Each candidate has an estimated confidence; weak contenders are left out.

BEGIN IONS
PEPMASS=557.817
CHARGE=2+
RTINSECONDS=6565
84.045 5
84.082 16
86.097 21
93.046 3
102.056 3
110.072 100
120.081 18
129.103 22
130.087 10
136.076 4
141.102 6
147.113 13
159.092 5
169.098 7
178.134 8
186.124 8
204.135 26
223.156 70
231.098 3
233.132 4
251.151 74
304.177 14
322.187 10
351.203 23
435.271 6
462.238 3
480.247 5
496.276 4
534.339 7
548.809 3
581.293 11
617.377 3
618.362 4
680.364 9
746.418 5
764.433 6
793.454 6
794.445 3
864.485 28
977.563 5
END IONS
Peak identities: 147.11 y1 +K | 204.14 y2 +G | 351.20 y3 +F | 480.25 y4 +E | 581.29 y5 +T | 680.36 y6 +V | 793.45 y7 +L | 864.49 y8 +A | 977.56 y9 +L | 251.15 b2 +HL | 322.19 b3 +A | 435.27 b4 +L | 534.34 b5 +V | 764.43 b7 +TE | 129.10 y1-H2O | 130.09 y1-NH3 | 186.12 y2-H2O | 462.24 y4-H2O | 304.18 b3-H2O | 617.38 b6-H2O | 746.42 b7-H2O | 223.16 a2 | 548.81 p-H2O^2 | 231.10 int TE | 84.05 Imm-E-H2O | 84.08 Imm-K-NH3 | 86.10 Imm-L/I | 102.06 Imm-E | 110.07 Imm-H | 120.08 Imm-F
Sequence: HLALVTEFGK (99%)
PTMs: none | Theoretical neutral mass: 1113.6182 Da | Intensity explained: 92% | Bond coverage: 9 of 9 | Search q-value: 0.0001 | Protein match: Cag pathogenicity island protein CagA (CagA, A0A097ZNM8) | Location: 455-464 | Species: Helicobacter pylori | Observed mass: 1113.619 Da | Stretches of unproven order: none

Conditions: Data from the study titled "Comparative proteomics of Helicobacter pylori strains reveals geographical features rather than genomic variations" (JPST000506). Bacterial cell lysates digested with trypsin, with phosphopeptide analysis; LC-MS/MS on Q Exactive and TripleTOF 5600 instruments. Recorded for this sample: organism: Helicobacter pylori. Proteolytic enzyme: trypsin.